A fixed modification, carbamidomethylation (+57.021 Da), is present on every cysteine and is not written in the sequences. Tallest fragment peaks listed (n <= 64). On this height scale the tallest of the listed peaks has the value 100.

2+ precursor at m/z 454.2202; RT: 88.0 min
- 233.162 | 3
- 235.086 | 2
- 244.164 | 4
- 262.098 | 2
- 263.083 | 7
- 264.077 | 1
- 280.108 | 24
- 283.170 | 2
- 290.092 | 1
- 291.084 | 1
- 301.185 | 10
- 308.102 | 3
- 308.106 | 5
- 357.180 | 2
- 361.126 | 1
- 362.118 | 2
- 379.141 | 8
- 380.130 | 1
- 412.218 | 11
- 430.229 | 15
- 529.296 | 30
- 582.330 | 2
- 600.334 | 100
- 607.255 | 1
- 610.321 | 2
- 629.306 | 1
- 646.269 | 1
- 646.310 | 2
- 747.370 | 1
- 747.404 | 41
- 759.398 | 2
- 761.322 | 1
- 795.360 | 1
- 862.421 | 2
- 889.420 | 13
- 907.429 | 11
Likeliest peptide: FCAVEGPK [50%] / FCVAEGPK [20%]
Neutral mass: 906.426 Da
Annotation (best match): y2 244.164, a2 280.108, b2-H2O 290.092, y3 301.185, b2 308.106, b3-H2O 361.126, b3 379.141, y4-H2O 412.218, y4 430.229, y5 529.296, y6-H2O 582.330, y6 600.334, b5 607.255, b6-H2O 646.269, b7 761.322, prec 907.429

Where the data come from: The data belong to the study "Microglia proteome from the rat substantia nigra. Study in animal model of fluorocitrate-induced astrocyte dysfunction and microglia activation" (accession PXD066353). Sample source (organism): Rattus norvegicus. Sample conditions: material: microglia sorted from substantia nigra; extract: tryptic peptides (SP3). Protease used: trypsin. MS/MS acquired on timsTOF Pro 2.